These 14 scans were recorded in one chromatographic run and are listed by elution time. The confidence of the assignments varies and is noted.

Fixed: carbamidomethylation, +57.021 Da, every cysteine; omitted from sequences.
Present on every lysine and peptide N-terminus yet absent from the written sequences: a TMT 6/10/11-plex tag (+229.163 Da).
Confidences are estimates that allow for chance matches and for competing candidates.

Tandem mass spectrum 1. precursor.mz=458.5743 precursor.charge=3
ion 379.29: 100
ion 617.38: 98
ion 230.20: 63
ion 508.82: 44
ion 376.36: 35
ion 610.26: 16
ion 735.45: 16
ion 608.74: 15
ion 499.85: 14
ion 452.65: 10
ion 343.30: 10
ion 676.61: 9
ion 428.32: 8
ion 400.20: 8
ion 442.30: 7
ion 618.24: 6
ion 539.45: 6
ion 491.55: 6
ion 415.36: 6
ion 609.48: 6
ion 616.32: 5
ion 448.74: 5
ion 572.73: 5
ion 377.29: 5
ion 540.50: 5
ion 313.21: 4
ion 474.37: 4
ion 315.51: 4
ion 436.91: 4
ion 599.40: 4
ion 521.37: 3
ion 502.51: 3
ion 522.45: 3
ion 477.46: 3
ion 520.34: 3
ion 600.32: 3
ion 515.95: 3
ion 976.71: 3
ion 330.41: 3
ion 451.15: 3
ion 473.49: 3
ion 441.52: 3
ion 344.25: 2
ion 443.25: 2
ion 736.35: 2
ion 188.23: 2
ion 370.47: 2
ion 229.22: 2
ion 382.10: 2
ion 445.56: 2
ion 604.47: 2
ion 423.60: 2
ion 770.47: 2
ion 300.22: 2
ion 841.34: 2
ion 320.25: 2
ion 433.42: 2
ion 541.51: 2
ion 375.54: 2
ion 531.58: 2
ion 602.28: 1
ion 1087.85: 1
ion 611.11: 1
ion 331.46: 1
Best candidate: no peptide assigned
Observed mass: 1372.701 Da

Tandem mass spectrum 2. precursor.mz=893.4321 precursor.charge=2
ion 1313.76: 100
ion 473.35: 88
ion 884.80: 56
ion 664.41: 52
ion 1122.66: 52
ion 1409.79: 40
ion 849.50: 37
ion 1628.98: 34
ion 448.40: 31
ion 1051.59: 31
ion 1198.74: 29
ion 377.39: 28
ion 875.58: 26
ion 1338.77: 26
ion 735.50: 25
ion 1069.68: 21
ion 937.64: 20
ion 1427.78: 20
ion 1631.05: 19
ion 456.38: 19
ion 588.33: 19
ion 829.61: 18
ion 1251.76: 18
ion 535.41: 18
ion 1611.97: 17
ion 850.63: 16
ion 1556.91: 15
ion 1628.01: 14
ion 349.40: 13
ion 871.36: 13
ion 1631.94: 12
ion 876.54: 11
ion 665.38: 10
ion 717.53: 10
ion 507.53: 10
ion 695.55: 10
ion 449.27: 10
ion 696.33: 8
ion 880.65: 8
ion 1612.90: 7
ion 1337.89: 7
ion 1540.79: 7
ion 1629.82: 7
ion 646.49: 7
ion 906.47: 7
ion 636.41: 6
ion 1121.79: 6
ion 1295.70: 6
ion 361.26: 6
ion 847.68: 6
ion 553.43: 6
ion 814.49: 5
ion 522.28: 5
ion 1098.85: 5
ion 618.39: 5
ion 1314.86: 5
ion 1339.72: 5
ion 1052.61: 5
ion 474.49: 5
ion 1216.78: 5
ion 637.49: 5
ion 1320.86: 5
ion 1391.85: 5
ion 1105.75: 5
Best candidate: FASEANGYQ[Deamidated]DNIAR
Certainty: 99%
Explained intensity: 78%; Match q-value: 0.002; Observed mass: 1784.850 Da; Order not fixed by the main ion series: none
Fragment ions:
mz,ion
349.40,a(1)
377.39,b(1)
448.40,b(2)
449.27,b(2) isotope
456.38,y(4)-NH3
473.35,y(4)
474.49,y(4) isotope
507.53,a(3)
535.41,b(3)
588.33,y(5)
636.41,a(4)
646.49,b(4)-H2O
664.41,b(4)
665.38,b(4) isotope
717.53,y(6) or b(5)-H2O
735.50,b(5)
849.50,b(6)
850.63,b(6) isotope
880.65,y(7)
884.80,parent-H2O++
906.47,b(7)
937.64,y(8)
1051.59,y(9)
1069.68,b(8)
1105.75,y(10)-NH3
1122.66,y(10)
1198.74,b(9)
1251.76,y(11)
1295.70,b(10)-H2O
1313.76,b(10)
1314.86,b(10) isotope
1320.86,y(12)-H2O
1338.77,y(12)
1339.72,y(12) isotope
1391.85,y(13)-H2O
1409.79,y(13)
1427.78,b(11)
1540.79,b(12)
1611.97,b(13)
1612.90,b(13) isotope

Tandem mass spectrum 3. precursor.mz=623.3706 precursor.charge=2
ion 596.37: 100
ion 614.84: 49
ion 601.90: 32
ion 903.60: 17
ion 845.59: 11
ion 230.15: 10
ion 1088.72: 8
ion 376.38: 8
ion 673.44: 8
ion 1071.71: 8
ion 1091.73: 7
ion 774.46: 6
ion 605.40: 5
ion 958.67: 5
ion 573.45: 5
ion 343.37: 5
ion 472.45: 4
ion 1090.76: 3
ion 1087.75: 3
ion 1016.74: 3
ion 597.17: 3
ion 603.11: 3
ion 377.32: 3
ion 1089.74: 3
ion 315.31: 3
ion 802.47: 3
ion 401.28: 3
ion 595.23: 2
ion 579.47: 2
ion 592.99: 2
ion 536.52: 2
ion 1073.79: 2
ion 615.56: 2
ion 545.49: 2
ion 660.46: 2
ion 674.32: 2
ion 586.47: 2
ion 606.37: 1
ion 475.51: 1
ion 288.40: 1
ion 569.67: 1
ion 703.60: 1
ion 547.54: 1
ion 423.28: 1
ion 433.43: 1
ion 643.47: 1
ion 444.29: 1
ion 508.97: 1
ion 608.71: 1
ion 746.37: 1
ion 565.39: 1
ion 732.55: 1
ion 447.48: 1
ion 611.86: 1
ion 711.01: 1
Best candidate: ITQ[Deamidated]SNAILR
Certainty: 99%
Explained intensity: 36%; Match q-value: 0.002; Observed mass: 1244.727 Da; Order not fixed by the main ion series: none
Fragment ions:
mz,ion
315.31,a(1)
343.37,b(1)
401.28,y(3)
472.45,y(4)
573.45,b(3)
614.84,parent-H2O++
660.46,b(4)
673.44,y(6)
674.32,y(6) isotope
774.46,b(5)
802.47,y(7)
845.59,b(6)
903.60,y(8)
958.67,b(7)
1071.71,b(8)

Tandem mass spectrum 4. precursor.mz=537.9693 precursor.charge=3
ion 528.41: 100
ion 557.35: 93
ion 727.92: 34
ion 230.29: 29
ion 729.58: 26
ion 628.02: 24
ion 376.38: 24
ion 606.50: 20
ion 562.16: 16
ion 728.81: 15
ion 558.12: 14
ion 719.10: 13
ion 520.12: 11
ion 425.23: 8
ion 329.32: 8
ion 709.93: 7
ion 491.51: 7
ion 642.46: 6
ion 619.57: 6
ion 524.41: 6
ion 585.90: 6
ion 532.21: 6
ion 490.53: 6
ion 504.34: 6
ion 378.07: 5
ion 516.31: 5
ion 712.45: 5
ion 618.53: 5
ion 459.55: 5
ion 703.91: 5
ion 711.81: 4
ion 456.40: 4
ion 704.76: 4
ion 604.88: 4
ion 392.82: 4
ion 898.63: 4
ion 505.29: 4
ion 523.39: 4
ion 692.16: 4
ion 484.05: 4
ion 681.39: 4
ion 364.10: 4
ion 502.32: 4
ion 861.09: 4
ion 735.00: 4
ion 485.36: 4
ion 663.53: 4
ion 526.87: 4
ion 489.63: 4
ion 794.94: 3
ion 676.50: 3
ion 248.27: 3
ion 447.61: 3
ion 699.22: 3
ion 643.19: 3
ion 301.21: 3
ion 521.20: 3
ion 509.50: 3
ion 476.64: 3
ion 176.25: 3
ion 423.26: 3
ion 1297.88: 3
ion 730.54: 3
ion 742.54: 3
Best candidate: VLDNAIETEK plus a sodium ion in place of a proton (+21.982 Da), site not determined
Certainty: 90%
Observed mass: 1610.886 Da
Fragment ions:
mz,ion
329.32,b(1)
376.38,y(1)
528.41,y(7)++
557.35,b(3)
585.90,y(8)++
606.50,y(3)
642.46,y(9)++
742.54,b(5)

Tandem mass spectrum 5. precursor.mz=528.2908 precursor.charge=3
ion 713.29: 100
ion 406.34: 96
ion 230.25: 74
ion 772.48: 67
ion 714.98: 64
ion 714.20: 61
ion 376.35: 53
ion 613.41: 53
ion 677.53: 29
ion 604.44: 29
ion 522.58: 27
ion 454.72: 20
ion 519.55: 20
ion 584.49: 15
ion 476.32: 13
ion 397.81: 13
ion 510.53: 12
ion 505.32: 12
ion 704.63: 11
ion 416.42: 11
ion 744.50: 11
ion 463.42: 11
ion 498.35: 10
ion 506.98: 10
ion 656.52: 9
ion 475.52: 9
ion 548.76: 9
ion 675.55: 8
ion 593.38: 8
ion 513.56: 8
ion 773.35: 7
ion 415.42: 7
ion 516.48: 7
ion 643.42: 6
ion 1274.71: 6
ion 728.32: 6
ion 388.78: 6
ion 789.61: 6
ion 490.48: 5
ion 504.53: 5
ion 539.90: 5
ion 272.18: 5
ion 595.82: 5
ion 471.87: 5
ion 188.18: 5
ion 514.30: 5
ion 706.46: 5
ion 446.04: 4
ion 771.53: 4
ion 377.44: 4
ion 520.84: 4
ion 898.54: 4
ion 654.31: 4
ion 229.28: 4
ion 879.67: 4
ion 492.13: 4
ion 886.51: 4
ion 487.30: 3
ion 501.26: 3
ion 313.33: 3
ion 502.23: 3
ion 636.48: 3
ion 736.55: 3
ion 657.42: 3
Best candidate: WLNENAVEK, carrying a sodium ion in place of a proton (+21.982 Da) at an undetermined site
Certainty: 90%
Observed mass: 1581.851 Da
Fragment ions:
mz,ion
376.35,y(1)
377.44,y(1) isotope
388.78,b(4)-H2O++
397.81,b(4)++
416.42,b(1)
454.72,b(5)++
487.30,y(2)-H2O
490.48,b(6)++
505.32,y(2)
522.58,parent-H2O+++
539.90,b(7)++
584.49,y(8)++
604.44,y(3)
643.42,b(3)
675.55,y(4)
771.53,y(5)-H2O
789.61,y(5)

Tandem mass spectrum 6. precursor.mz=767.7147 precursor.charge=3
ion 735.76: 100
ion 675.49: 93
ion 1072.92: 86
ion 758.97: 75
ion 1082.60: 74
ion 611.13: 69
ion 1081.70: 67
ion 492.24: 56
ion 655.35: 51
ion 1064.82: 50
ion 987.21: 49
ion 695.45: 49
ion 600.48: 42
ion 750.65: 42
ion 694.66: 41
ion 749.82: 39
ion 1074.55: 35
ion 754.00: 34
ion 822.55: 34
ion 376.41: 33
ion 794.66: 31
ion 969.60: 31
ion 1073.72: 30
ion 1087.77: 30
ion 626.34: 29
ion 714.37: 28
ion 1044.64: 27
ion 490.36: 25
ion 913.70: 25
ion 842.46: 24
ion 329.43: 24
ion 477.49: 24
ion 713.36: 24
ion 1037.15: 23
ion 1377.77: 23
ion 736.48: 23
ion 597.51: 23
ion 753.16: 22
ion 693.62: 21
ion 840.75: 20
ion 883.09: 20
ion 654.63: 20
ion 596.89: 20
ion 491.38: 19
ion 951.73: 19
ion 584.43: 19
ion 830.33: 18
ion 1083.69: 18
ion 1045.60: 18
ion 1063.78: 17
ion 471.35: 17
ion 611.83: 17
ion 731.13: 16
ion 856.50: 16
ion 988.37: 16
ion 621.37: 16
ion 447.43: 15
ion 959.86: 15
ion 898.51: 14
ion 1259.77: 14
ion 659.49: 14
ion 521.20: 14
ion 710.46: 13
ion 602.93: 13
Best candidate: VAAENAAGVGEPSEPSVFYR with a sodium ion in place of a proton (+21.982 Da) (unlocalised)
Certainty: 90%
Observed mass: 2300.122 Da
Fragment ions:
mz,ion
329.43,b(1)
471.35,b(3)
584.43,y(4)
600.48,b(4)
611.13,b(11)++
659.49,b(12)++
694.66,y(12)++
714.37,b(5)
758.97,y(14)++
794.66,y(15)++
856.50,b(7)
951.73,y(18)++
987.21,y(19)++
1081.70,y(9)

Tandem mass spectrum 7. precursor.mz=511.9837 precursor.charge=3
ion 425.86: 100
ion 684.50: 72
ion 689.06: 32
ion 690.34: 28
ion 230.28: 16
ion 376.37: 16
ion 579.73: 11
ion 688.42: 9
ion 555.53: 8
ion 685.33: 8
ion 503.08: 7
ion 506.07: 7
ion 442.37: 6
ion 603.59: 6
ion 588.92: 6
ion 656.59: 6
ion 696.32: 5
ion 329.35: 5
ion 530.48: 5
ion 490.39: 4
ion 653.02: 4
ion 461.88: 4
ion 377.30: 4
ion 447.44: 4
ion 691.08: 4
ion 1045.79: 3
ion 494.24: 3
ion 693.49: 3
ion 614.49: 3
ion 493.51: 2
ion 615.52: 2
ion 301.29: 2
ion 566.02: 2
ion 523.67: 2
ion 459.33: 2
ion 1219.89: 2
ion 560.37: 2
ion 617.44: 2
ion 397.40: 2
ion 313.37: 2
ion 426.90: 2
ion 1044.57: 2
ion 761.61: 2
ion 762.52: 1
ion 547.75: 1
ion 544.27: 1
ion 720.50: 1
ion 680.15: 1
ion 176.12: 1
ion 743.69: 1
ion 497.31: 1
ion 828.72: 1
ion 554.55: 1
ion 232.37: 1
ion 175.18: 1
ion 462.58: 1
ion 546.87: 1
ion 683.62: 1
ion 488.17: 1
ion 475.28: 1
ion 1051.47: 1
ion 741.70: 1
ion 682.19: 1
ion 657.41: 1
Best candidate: no reliable match
Observed mass: 1532.929 Da

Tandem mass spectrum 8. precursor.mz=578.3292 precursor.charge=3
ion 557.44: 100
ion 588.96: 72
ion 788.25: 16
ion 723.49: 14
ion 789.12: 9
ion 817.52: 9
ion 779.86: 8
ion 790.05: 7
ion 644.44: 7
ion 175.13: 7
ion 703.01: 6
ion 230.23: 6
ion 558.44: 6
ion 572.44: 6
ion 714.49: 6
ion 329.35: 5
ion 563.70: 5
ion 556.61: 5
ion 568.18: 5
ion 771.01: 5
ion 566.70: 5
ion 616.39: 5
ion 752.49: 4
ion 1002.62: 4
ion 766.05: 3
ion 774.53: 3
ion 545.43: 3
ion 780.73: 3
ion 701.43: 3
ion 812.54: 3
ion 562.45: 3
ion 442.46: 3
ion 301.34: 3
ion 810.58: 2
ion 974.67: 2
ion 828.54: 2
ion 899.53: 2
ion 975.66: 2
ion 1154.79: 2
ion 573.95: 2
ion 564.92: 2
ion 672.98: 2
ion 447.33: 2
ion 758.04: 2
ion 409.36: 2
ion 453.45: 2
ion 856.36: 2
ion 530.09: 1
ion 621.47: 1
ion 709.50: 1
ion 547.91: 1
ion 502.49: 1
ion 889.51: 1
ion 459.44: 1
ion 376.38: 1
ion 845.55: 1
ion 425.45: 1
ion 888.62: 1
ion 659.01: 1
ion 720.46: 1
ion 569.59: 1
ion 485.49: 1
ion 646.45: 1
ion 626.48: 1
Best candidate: not identified
Observed mass: 1731.966 Da

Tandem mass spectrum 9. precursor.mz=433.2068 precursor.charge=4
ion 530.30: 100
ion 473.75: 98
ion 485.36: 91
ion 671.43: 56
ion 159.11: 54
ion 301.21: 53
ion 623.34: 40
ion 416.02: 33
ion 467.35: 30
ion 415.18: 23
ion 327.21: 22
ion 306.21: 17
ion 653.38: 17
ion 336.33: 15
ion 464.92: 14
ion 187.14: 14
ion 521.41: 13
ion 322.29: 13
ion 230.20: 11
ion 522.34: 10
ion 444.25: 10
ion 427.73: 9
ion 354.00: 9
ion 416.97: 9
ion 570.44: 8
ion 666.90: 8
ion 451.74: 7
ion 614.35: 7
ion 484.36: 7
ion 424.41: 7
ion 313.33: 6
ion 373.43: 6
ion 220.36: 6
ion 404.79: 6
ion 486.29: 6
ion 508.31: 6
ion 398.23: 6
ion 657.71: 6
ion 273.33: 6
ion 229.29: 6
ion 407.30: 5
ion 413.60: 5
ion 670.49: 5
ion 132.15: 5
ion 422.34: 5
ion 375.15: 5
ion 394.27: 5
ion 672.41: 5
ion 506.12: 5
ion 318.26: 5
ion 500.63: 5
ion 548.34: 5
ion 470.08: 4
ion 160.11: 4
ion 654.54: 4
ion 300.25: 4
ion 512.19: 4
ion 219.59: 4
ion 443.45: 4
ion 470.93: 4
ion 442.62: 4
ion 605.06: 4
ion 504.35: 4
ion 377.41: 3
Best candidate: APSWIDTGLSEMR + a calcium ion in place of two protons (+37.947 Da) (site open)
Certainty: 90%
Observed mass: 1728.798 Da
Fragment ions:
mz,ion
159.11,Imm-W
301.21,b(1)
306.21,y(2)
336.33,b(4)++
398.23,b(2)
464.92,y(8)-H2O++
467.35,b(3)-H2O
473.75,y(8)++
485.36,b(3)
486.29,b(3) isotope
521.41,y(9)-H2O++
530.30,y(9)++
548.34,b(8)++
623.34,y(10)++
653.38,b(4)-H2O
654.54,b(4)-H2O isotope
666.90,y(11)++
671.43,b(4)
672.41,b(4) isotope

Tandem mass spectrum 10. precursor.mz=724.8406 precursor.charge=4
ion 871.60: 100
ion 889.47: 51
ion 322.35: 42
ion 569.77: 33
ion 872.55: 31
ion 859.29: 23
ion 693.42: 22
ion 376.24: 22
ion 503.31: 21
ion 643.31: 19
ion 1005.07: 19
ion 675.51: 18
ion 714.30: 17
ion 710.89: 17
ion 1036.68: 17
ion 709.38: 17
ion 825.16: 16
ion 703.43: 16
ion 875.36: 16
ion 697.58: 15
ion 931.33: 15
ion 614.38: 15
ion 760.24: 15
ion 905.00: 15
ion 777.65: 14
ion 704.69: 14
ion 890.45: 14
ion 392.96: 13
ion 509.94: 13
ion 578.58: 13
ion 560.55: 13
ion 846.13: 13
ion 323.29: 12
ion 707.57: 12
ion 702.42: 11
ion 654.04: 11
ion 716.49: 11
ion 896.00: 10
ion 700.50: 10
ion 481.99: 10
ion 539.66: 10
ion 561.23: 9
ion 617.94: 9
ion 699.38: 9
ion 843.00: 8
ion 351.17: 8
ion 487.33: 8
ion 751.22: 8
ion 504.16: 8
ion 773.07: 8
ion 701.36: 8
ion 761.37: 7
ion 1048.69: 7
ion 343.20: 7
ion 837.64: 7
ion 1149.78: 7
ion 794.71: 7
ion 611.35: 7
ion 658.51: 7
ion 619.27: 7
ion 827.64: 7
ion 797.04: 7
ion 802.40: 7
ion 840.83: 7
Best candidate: LCPTTSFLVENLDEHQM[Oxidation]YEFR, carrying a sodium ion in place of a proton (+21.982 Da) at an undetermined site
Certainty: 90%
Observed mass: 2895.333 Da
Fragment ions:
mz,ion
322.35,y(2)
343.20,b(1)
503.31,b(2)
504.16,b(2) isotope
578.58,y(8)++
614.38,y(4)
699.38,y(16)+++
703.43,y(10)++
760.24,y(11)++
802.40,b(5)
825.16,y(12)++
871.60,b(13)++
889.47,y(6)
890.45,y(6) isotope
931.33,y(14)++
1036.68,b(7)
1149.78,b(8)

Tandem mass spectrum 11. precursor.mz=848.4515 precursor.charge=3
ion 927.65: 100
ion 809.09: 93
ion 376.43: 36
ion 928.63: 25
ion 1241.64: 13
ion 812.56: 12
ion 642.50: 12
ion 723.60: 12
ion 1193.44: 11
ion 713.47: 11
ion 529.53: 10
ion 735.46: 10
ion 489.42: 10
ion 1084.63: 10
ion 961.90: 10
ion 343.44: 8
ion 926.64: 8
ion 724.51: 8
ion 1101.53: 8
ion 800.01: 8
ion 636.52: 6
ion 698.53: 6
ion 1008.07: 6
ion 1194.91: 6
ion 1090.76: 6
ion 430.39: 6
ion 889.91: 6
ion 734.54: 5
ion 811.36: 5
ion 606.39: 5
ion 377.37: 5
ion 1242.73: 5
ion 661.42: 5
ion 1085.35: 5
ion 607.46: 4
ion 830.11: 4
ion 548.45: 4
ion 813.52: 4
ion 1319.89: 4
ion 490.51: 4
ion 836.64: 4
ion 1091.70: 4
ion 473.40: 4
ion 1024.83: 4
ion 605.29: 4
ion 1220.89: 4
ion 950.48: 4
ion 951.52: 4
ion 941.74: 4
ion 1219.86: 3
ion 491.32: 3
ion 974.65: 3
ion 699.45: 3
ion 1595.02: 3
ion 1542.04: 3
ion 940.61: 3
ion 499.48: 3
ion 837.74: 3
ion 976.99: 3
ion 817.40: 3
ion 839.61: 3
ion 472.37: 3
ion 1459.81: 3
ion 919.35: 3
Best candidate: unknown
Observed mass: 2542.333 Da

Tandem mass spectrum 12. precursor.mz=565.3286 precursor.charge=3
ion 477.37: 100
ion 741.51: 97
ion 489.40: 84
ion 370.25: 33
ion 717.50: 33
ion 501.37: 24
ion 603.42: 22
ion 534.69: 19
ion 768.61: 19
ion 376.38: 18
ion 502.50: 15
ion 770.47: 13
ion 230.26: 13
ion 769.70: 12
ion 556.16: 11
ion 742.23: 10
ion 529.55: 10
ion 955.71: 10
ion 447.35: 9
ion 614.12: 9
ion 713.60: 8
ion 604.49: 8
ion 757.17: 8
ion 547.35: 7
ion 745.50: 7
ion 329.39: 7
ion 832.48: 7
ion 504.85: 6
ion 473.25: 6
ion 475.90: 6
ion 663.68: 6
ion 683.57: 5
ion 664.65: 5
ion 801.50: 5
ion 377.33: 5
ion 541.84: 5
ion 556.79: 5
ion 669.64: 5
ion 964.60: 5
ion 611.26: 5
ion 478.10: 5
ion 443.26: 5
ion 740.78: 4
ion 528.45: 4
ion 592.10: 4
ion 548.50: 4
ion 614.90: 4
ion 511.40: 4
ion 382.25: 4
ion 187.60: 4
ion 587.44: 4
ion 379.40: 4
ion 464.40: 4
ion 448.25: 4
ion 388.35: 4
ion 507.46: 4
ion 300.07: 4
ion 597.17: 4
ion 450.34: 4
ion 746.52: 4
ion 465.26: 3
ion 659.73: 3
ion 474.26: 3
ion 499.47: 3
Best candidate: VSLPDVDLDLK with a sodium ion in place of a proton (+21.982 Da); the site is not settled
Certainty: 90%
Observed mass: 1692.964 Da
Fragment ions:
mz,ion
329.39,b(1)
370.25,y(4)++
376.38,y(1)
377.33,y(1) isotope
388.35,a(2)
477.37,y(6)++
489.40,y(2)
501.37,a(3)
511.40,b(3)-H2O
529.55,b(3)
534.69,y(7)++ or b(8)++
603.42,b(9)++
683.57,y(10)++
741.51,b(5)
955.71,b(7)

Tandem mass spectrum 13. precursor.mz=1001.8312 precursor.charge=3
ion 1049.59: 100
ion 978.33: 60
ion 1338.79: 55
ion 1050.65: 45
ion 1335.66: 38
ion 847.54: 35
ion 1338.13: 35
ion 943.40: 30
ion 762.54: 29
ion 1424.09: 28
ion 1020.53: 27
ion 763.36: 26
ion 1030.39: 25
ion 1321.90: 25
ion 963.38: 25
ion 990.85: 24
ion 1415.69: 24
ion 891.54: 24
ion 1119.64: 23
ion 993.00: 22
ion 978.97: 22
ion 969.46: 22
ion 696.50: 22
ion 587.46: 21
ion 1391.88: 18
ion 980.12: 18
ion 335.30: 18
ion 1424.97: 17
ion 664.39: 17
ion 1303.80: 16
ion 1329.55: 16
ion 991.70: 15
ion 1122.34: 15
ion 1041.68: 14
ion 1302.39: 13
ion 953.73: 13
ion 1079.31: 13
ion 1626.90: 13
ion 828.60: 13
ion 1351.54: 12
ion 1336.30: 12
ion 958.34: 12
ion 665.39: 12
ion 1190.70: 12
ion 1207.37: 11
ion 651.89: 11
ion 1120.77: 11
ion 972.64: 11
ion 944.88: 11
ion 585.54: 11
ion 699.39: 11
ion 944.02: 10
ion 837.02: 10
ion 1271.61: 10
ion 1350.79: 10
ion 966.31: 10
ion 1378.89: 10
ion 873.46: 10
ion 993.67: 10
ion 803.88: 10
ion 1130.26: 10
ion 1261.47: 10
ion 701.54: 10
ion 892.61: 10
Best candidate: KMESDLTQLQTEVEEAVQECR with a sodium ion in place of a proton (+21.982 Da) (unlocalised)
Certainty: 40%
Observed mass: 3002.472 Da
Fragment ions:
mz,ion
335.30,y(2)
587.46,b(1)
696.50,b(8)++
701.54,b(2)-NH3
762.54,y(6)
847.54,b(3)
873.46,y(7)-H2O
891.54,y(7)
892.61,y(7) isotope
943.40,b(12)++
978.33,y(16)++
993.00,b(13)++
1020.53,y(8)
1049.59,b(5)
1050.65,b(5) isotope
1079.31,y(18)++
1119.64,y(9)
1120.77,y(9) isotope
1335.66,b(19)++
1391.88,b(8)

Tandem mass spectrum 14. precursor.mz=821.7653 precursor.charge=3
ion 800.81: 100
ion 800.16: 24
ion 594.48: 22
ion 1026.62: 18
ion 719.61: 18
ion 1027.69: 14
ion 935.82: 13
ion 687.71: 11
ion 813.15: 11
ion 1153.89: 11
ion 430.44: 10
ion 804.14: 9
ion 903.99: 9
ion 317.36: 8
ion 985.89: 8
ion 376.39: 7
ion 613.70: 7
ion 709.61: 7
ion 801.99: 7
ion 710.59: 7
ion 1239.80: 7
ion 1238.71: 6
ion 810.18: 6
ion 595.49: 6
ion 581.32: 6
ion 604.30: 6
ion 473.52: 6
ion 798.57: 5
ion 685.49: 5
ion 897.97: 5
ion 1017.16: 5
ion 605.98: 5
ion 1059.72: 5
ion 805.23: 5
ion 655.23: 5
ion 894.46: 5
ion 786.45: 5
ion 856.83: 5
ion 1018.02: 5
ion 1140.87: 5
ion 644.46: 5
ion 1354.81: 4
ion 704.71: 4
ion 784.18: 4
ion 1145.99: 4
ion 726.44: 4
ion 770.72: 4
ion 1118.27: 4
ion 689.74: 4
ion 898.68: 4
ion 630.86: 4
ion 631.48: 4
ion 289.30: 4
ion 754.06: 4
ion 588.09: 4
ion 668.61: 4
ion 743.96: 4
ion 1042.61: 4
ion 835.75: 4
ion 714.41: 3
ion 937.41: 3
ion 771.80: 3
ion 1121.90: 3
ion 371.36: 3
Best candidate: not identified
Observed mass: 2462.274 Da

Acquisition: Origin (species): Mus musculus. Recorded for this sample: strain: Diversity Outbred; material: heart; mixed in run: 10 mice of ages 6, 12 and 18 months, both sexes. Proteolytic enzyme: trypsin. Instrument: Orbitrap Fusion; fragmentation: CID. The fragment scans are low resolution (about ±0.5 m/z).